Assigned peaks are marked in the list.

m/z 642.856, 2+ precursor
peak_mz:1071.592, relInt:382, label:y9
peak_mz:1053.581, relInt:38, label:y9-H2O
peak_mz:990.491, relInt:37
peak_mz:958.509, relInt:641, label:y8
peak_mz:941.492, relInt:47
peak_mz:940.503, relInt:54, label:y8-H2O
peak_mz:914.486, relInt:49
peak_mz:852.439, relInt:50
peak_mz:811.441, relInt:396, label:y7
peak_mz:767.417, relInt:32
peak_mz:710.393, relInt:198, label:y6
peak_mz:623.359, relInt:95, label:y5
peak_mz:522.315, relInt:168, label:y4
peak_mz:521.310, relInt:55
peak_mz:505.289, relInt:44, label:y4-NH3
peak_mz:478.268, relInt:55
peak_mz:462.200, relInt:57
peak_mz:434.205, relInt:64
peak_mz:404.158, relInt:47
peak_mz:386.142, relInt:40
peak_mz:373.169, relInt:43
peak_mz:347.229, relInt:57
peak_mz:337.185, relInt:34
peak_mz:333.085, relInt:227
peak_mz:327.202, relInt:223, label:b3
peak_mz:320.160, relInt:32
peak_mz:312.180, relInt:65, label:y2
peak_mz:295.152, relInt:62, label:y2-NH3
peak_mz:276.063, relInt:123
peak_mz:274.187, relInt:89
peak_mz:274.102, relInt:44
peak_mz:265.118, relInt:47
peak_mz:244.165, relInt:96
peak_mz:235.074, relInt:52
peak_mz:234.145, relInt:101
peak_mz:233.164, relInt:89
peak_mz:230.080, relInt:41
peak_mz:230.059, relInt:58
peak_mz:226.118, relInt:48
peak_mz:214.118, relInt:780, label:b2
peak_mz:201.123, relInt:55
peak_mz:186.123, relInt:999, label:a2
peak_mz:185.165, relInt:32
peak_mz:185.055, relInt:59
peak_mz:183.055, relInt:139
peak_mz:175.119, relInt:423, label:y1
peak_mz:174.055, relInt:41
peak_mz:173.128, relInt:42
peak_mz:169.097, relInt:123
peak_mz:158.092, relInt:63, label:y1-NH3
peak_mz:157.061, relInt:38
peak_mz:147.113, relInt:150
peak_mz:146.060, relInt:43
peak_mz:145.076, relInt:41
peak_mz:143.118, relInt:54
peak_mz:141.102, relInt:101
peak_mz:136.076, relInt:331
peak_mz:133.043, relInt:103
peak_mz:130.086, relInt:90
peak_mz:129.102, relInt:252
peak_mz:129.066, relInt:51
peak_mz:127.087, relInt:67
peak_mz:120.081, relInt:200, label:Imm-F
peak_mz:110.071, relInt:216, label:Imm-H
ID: NVIFTSTPLHR, secure
Elemental formula: C58H93N17O16
Calculated monoisotopic mass: 1283.6986 Da
Share of listed intensity explained: 59%
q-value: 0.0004

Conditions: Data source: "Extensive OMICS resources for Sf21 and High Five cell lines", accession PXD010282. The study covers Spodoptera frugiperda and Trichoplusia ni. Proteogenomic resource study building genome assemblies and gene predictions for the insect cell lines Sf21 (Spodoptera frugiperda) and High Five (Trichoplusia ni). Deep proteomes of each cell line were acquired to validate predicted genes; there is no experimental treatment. The sample: strain: Sf21; material: cells; extract: tryptic peptides, high pH reversed-phase prefractionated; method: MaxQuant Andromeda peak list, HCD FTMS. Proteins were digested with trypsin. Peaks come from MaxQuant's processed lists, in which most multiply charged fragments are given as 1+.